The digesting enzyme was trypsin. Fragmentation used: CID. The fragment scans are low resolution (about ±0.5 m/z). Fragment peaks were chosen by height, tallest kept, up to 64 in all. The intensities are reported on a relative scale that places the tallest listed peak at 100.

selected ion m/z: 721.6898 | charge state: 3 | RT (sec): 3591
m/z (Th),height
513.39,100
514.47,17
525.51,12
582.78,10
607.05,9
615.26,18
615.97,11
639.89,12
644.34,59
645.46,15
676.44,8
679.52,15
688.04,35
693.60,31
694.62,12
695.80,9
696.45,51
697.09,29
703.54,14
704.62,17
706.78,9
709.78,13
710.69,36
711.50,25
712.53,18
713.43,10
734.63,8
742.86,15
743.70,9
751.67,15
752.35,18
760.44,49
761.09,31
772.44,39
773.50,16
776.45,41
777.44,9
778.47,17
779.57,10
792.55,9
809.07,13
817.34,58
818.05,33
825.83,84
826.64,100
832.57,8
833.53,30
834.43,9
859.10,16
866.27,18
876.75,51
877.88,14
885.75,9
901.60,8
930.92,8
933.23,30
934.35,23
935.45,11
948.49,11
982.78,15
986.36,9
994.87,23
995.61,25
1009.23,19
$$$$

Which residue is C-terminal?
R = arginine.

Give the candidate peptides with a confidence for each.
{"NHPFNPDNLDNLQMPLQR": "90%"}

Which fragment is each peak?
513.39 is y4 | 514.47 is y4 iso1 | 525.51 is b9++ | 582.78 is b10++ | 639.89 is b11++ | 644.34 is y5 | 645.46 is y5 iso1 | 696.45 is b12++ | 760.44 is b13++ | 772.44 is y6 | 773.50 is y6 iso1 | 825.83 is b14++ | 930.92 is b16++

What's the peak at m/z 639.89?
The ion at m/z 639.89 is b11++, corresponding to the first 11 residues (NHPFNPDNLDN), charge 2+.

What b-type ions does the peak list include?
b9, b10, b11, b12, b13, b14 and b16.